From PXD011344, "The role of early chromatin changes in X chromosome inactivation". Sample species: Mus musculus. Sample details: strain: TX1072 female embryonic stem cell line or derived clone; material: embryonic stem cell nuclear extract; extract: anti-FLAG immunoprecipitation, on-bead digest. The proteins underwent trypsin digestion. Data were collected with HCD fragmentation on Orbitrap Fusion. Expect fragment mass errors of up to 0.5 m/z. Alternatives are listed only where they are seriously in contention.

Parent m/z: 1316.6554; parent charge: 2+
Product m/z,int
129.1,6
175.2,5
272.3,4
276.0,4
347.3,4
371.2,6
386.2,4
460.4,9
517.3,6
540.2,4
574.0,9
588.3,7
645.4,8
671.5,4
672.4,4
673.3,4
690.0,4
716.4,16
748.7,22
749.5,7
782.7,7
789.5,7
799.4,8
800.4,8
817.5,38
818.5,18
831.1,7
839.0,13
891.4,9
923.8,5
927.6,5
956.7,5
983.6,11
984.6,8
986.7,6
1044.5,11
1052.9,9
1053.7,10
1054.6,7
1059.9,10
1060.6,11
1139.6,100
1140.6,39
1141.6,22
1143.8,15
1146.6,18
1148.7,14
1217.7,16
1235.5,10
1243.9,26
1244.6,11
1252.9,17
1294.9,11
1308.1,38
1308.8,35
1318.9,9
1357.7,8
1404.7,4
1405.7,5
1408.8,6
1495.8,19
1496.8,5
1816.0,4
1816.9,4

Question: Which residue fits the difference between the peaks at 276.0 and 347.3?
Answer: The residue matching the gap of 71.3 is alanine (A), residue mass 71.0.

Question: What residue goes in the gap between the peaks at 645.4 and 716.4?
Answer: The spacing comes out at 71.0. That corresponds to alanine (A), residue mass 71.0.

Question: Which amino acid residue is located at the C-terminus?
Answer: The residue is lysine (K).

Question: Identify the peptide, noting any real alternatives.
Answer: KASVQMATPGAWKQQESSEQLAEK (0.99)

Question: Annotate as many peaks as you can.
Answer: y2 = 276.0, y3 = 347.3, y4 = 460.4, y5 = 588.3, y8 = 891.4, y10 = 1148.7, y12 = 1404.7, y16 = 1816.0, y19++ = 1059.9, y23++ = 1252.9, b4 = 386.2, b6 = 645.4, b7 = 716.4, b8 = 817.5, b21++ = 1143.8, y1-H2O = 129.1, b8-H2O = 799.4, a8 = 789.5, b23++ or y23-H2O++ = 1243.9, prec-H2O++ = 1308.1, b8 M+1 = 818.5, y16 M+1 = 1816.9

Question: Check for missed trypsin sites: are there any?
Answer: 2, after K1 and K13.

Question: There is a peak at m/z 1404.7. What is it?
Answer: The peak at m/z 1404.7 is assigned to y12, which represents the last 12 residues (KQQESSEQLAEK), charge 1+.

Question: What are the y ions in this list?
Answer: y2, y3, y4, y5, y8, y10, y12, y16, y19 and y23.